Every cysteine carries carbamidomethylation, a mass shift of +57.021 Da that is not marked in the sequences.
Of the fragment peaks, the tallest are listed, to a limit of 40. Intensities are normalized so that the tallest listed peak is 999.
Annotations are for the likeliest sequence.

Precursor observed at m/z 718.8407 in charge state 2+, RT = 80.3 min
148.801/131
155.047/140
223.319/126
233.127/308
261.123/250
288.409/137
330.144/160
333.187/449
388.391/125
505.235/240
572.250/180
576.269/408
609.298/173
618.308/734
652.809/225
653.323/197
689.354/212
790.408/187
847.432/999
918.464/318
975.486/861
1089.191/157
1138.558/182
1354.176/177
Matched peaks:
847.432  y9
975.486  y11
618.308  y13^2+
333.187  y3
576.269  y6
918.464  y10
233.127  internal PY-CO
261.123  internal PY
505.235  y5
652.809  y14-H2O^2+
689.354  y7
790.408  y8
1138.558  y12
572.250  b7-H2O
609.298  y13-H2O^2+
Interpretation: GGSPYGAGTLAGDGTR
Confidence: high
Runners-up: none
Modifications: none; Chemical formula: C59H93N19O23; Monoisotopic mass: 1435.6692 Da; Error: -1.6 ppm; Matched intensity: 81%; Bonds covered: 10 of 15

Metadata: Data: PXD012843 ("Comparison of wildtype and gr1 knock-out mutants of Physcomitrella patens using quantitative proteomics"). Sample from Physcomitrium patens. Experimental condition: material: protonema; treatment: high light; time: 1 h; mixed genotypes: wild type background (plastid roGFP2 sensor line) and gr1 knockout. The protease here was trypsin. MS2 spectra: HCD, acquired on Q Exactive.